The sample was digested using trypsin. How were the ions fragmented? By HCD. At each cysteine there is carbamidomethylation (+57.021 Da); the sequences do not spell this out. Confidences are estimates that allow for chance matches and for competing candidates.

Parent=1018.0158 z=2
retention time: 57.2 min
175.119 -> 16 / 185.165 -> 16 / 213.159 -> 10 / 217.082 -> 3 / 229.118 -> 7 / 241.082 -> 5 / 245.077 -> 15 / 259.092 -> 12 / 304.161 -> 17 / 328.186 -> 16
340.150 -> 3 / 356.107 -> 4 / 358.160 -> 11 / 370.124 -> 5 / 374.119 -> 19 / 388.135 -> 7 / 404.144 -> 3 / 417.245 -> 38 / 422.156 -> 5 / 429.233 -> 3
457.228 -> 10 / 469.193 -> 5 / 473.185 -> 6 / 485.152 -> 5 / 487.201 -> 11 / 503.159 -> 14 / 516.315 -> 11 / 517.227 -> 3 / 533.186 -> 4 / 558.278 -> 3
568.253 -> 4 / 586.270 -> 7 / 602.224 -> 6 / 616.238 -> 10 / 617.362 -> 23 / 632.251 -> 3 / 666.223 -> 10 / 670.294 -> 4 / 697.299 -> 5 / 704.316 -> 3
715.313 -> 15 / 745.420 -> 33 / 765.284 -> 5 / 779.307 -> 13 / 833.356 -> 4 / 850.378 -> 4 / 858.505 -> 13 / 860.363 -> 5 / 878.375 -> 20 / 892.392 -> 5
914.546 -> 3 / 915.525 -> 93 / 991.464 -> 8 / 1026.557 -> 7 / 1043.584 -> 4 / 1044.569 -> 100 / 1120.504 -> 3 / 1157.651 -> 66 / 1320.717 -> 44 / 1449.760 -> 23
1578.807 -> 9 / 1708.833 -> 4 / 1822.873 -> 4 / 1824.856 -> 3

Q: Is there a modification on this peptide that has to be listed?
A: Yes. On the peptide: deamidation on Q16.

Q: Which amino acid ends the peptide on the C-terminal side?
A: It is arginine (R).

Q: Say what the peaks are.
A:
- y1 +R, 175.119
- y2 +Q[Deamidated], 304.161
- y3 +I, 417.245
- y4 +V, 516.315
- y5 +T, 617.362
- y6 +Q, 745.420
- y7 +L, 858.505
- y8 +G, 915.525
- y9 +E, 1044.569
- y10 +I, 1157.651
- y11 +Y, 1320.717
- y12 +E, 1449.760
- y13 +E, 1578.807
- y15 +DE, 1822.873
- b2 +VL, 213.159
- b3 +D, 328.186
- b4 +E, 457.228
- b5 +E, 586.270
- b6 +E, 715.313
- b7 +Y, 878.375
- b8 +I, 991.464
- b9 +E, 1120.504
- y9-H2O, 1026.557
- b6-H2O, 697.299
- b7-H2O, 860.363
- a2, 185.165
- a4, 429.233
- a5, 558.278
- a7, 850.378
- internal DE-CO, 217.082
- internal LD, 229.118
- internal EE-H2O, 241.082
- internal DE, 245.077
- internal EE, 259.092
- internal LDE-H2O, 340.150
- internal DEE-H2O, 356.107
- internal LDE, 358.160
- internal EEE-H2O, 370.124
- internal DEE, 374.119
- internal EEE, 388.135
- internal EEY-H2O, 404.144
- internal EEY, 422.156
- internal LDEE, 487.201
- internal DEEE, 503.159

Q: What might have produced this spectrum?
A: VLDEEEYIEGLQTVIQ[Deamidated]R
ID confidence: secure, 99%

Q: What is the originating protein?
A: Splicing factor ESS-2 homolog (ESS2, Q96DF8), residues 37 to 53.

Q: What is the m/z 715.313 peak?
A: For m/z 715.313, the assignment is b6: the first 6 residues (VLDEEE), charge 1+.

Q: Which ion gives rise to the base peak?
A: For m/z 1044.569, the assignment is y9: the last 9 residues (EGLQTVIQR), charge 1+.

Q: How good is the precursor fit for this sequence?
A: Using the theoretical m/z of 1018.0151, one obtains an error of +0.7 ppm.